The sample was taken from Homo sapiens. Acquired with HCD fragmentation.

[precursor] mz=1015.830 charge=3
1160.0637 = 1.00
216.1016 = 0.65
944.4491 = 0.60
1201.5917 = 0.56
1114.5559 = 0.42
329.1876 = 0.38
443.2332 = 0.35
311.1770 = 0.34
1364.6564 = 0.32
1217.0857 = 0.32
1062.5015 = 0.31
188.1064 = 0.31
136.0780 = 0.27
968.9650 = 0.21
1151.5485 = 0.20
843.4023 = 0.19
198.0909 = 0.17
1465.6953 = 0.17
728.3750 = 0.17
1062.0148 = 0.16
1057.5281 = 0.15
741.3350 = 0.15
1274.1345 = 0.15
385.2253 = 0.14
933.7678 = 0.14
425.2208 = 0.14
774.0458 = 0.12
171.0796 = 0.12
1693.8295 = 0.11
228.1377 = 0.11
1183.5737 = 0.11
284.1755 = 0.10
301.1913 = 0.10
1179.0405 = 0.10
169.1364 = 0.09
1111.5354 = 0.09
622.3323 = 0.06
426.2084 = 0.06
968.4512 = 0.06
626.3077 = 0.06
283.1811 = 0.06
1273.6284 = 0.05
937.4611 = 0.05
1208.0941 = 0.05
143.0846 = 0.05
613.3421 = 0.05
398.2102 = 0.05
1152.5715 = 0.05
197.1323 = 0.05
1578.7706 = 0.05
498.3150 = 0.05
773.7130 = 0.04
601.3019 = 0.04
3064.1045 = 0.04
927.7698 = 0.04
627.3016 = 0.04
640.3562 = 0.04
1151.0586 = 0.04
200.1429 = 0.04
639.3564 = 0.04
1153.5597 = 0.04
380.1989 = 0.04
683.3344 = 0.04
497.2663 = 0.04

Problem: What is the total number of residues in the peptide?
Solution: It has 26 residues.

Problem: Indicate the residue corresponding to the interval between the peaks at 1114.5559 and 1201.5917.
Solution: The gap amounts to 87.0358; the matching residue is serine (S) at residue mass 87.0320.

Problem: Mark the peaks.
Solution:
- 284.1755: y2 +HK
- 385.2253: y3 +T
- 498.3150: y4 +I
- 728.3750: y6 +DD
- 843.4023: y7 +D
- 944.4491: y8 +T
- 1057.5281: y9 +I
- 1114.5559: y10 +G
- 1201.5917: y11 +S
- 601.3019: y11(2+)
- 1364.6564: y12 +Y
- 1465.6953: y13 +T
- 1578.7706: y14 +L
- 1693.8295: y15 +D
- 968.9650: y17(2+) +NE
- 1062.0148: y18(2+) +W
- 1111.5354: y19(2+) +V
- 1160.0637: y20(2+) +P
- 1273.6284: y22(2+) +LN
- 613.3421: b5
- 1217.0857: b21(2+)
- 1183.5737: y11-18
- 1151.5485: y20-17(2+)
- 1151.0586: b20-17(2+)
- 1208.0941: b21-18(2+)
- 169.1364: int(PV-28)
- 188.1064: int(NT-28)
- 197.1323: int(PV)
- 198.0909: int(NT-18)
- 200.1429: int(LN-28)
- 216.1016: int(NT)
- 228.1377: int(LN)
- 311.1770: int(NPV)
- 329.1876: int(NTL)
- 443.2332: int(NTLN)
- 741.3350: int(PVWNED)
- 136.0780: Imm-Y
- 1274.1345: y22(2+) iso1

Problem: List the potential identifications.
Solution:
  QRNTLNPVWNEDLTYSGITDDDITHK (99%)

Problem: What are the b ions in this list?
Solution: b5 and b21.

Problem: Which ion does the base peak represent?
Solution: m/z 1160.0637 corresponds to y20(2+), i.e. the last 20 residues (PVWNEDLTYSGITDDDITHK), charge 2+.

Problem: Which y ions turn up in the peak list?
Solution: y2, y3, y4, y6, y7, y8, y9, y10, y11, y12, y13, y14, y15, y17, y18, y19, y20 and y22.

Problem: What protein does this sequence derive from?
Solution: Double C2-like domain-containing protein alpha (DOC2A, Q14183), residues 148 to 173.